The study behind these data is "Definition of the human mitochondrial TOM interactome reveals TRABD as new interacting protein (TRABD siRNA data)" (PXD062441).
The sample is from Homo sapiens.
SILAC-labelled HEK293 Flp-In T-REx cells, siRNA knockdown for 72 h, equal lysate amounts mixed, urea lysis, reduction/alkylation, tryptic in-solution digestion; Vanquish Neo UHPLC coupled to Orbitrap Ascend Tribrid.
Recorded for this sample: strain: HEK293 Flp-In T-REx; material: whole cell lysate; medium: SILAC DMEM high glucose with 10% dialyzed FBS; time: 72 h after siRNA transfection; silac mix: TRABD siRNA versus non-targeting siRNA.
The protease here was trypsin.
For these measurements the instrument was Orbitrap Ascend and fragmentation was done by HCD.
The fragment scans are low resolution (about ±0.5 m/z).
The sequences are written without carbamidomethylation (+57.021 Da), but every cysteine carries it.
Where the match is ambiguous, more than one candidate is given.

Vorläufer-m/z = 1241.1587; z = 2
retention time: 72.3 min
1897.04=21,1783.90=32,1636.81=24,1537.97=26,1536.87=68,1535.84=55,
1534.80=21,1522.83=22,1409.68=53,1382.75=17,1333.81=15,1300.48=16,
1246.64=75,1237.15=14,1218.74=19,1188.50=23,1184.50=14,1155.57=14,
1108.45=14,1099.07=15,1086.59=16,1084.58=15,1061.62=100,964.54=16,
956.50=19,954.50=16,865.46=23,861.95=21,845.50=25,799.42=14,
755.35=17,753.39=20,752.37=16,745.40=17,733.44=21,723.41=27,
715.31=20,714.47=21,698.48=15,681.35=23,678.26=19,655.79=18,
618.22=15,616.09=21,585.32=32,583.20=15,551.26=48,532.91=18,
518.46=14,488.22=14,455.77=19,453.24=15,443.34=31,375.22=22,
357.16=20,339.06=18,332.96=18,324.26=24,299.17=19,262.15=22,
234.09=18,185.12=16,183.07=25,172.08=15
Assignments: 185.12 (y_1 +R[+10.0083]) | 551.26 (y_5) | 723.41 (y_7 +GD) | 865.46 (y_9 +AA) | 964.54 (y_10 +V) | 1061.62 (y_11 +P) | 1246.64 (y_13 +GQ) | 1409.68 (y_14 +Y) | 1522.83 (y_15 +L) | 1636.81 (y_16 +N) | 1783.90 (y_17 +F) | 1897.04 (y_18 +L) | 262.15 (b_2 +NF) | 375.22 (b_3 +L) | 585.32 (b_5 +PI) | 698.48 (b_6 +L) | 845.50 (b_7 +F) | 357.16 (b_3-H2O) | 681.35 (b_6-NH3) | 1218.74 (b_10-NH3) | 234.09 (a_2)
ID: NFLPILFNLYGQPVAAGDTPAPR[+10.0083] - secure, 99%
PTMs: a heavy SILAC label on R23 | Calculated monoisotopic mass: 2480.3091 Da | Explained intensity: 43% | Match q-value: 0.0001 | Measured neutral mass: 2480.303 Da | Stretches of unproven order: N1-F2, P4-I5, G11-Q12, G17-D18, T19-P22